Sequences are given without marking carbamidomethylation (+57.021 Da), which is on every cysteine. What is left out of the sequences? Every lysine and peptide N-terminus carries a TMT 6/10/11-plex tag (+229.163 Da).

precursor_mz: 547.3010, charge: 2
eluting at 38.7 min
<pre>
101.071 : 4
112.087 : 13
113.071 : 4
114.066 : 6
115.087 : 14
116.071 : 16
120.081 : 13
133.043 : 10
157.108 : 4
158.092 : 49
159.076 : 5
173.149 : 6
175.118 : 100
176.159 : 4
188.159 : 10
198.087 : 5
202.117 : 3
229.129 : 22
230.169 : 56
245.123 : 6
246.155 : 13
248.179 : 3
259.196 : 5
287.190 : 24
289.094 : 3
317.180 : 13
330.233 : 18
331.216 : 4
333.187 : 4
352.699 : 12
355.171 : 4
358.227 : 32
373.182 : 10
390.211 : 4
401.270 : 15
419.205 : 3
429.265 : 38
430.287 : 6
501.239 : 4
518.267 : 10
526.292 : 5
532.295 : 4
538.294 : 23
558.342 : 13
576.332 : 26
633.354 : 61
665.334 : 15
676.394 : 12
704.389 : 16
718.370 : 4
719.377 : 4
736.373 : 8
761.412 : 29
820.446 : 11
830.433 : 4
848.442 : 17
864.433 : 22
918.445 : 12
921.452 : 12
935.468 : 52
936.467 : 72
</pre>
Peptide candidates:
#1 GAAFGAGSAR (very strong)
Chemical formula: C44[13C]4H77N14[15N]O14; Calculated monoisotopic mass: 1092.5879 Da; Precursor mass error: -0.4 ppm; Intensity explained: 66%; Cleavages seen: 9 of 9; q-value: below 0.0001; Neutral mass: 1092.587 Da; Order not shown by the fragments: none
Ion assignments: 112.087 = R-NH3 immonium | 120.081 = F immonium | 157.108 = y1-H2O | 158.092 = y1-NH3 | 159.076 = SA internal | 175.118 = y1 | 229.129 = y2-NH3 | 230.169 = intact tag | 246.155 = y2 | 259.196 = a1 | 287.190 = b1 | 330.233 = a2 | 333.187 = y3 | 358.227 = b2 | 373.182 = y4-NH3 | 390.211 = y4 | 401.270 = a3 | 429.265 = b3 | 501.239 = y6-NH3 | 518.267 = y6 | 538.294 = precursor-H2O^2+ | 576.332 = b4 | 633.354 = b5 | 665.334 = y7 | 676.394 = a6 | 704.389 = b6 | 736.373 = y8 | 761.412 = b7 | 820.446 = a8 | 830.433 = b8-H2O | 848.442 = b8

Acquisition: The sample analysed here came from Mus musculus. Sample details: material: CD4+ T cell blasts; extract: streptavidin affinity purification; mixed: p110δ-AviTag vs control pull-down, unstimulated vs TCR-stimulated. Protease used: trypsin. How were the spectra acquired? On Q Exactive Plus, using HCD.